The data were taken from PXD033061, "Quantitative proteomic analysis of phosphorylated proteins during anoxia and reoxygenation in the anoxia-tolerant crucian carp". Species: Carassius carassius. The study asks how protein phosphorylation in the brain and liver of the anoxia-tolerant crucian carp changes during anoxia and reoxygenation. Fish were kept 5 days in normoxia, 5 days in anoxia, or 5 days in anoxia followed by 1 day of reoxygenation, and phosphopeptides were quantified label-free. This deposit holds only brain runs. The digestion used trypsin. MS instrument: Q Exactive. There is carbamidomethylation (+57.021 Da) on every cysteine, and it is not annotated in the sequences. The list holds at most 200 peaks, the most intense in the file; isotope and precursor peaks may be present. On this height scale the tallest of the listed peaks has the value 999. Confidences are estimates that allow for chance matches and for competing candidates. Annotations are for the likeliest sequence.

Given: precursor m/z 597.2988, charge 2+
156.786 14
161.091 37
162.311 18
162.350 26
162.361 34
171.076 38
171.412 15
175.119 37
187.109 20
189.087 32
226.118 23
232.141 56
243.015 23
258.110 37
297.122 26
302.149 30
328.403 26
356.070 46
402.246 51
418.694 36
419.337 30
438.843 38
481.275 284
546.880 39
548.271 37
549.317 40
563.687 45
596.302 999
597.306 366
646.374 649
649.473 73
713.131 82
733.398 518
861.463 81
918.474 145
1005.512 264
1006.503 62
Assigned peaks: y6 = 646.37, y7 = 733.40, y10 = 1005.51, y9 = 918.47, y8 = 861.46, y2 = 232.14, y4 = 402.25, y5 = 549.32, b2-H2O = 171.08, y1 = 175.12, b3-H2O = 258.11, a2 = 161.09, b2 = 189.09, internal PFG = 302.15
Top candidate: STSGQSPFGLGR (very strong, 99%)
Modified residues: none
Chemical formula: C50H80N16O18
Cleavages seen: 9 of 11
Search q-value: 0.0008
Observed mass: 1192.583 Da